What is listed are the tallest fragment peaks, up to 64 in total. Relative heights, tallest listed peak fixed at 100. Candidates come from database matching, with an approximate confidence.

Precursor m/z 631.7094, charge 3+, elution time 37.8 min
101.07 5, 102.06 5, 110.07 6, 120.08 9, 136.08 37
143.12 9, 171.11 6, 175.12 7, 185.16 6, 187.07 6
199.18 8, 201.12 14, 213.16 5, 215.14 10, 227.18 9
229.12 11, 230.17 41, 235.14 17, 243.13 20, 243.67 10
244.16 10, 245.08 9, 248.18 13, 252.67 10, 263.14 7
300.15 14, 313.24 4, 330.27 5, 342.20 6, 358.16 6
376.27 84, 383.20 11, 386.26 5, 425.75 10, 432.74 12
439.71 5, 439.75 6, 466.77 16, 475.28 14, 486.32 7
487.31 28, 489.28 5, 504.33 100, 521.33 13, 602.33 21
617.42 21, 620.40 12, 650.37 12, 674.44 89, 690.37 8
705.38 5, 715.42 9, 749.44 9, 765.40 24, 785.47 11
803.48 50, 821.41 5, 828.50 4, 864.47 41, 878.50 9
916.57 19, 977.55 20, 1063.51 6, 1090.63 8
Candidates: {"VYK(+229.16)EDILEGLQK(+229.16)": 0.99}
Modifications: a TMT 6/10/11-plex tag on K3 and a TMT 6/10/11-plex tag on K12 | Formula: C81[13C]8H147N17[15N]2O25 | Mass error: +2.1 ppm | Bond coverage: 10 of 11 | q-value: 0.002 | From protein: Beta sliding clamp (DQK91_03980, A0A6P1ZNG6) | Residues: 5-16 | Observed mass: 1892.106 Da | Residues the ladder does not order: V1-Y2
Ions assigned: {"376.27": "y1+", "504.33": "y2+", "252.67": "y2++", "617.42": "y3+", "674.44": "y4+", "803.48": "y5+", "916.57": "y6+", "263.14": "b2+", "620.40": "b3+", "749.44": "b4+", "864.47": "b5+", "432.74": "b5++", "977.55": "b6+", "489.28": "b6++", "1090.63": "b7+", "486.32": "y2-H2O+", "487.31": "y2-NH3+", "244.16": "y2-NH3++", "785.47": "y5-H2O+", "235.14": "a2+", "143.12": "internal-GL-CO", "171.11": "internal-GL", "187.07": "internal-EG", "199.18": "internal-IL-CO", "201.12": "internal-DI-CO", "215.14": "internal-LE-CO", "227.18": "internal-IL", "229.12": "internal-DI", "243.13": "internal-LE", "245.08": "internal-ED", "300.15": "internal-LEG", "342.20": "internal-DIL", "358.16": "internal-EDI", "521.33": "internal-YK(+229.16)", "602.33": "internal-K(+229.16)ED", "650.37": "internal-YK(+229.16)E", "715.42": "internal-K(+229.16)EDI", "765.40": "internal-YK(+229.16)ED", "101.07": "Imm-Q", "102.06": "Imm-E", "136.08": "Imm-Y", "230.17": "intact tag"}

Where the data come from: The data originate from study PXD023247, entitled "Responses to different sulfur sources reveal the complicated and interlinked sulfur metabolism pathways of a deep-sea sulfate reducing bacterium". The sample originates from Oceanidesulfovibrio marinus. Proteolysis was carried out with trypsin. How were the spectra acquired? On Q Exactive Plus, using HCD.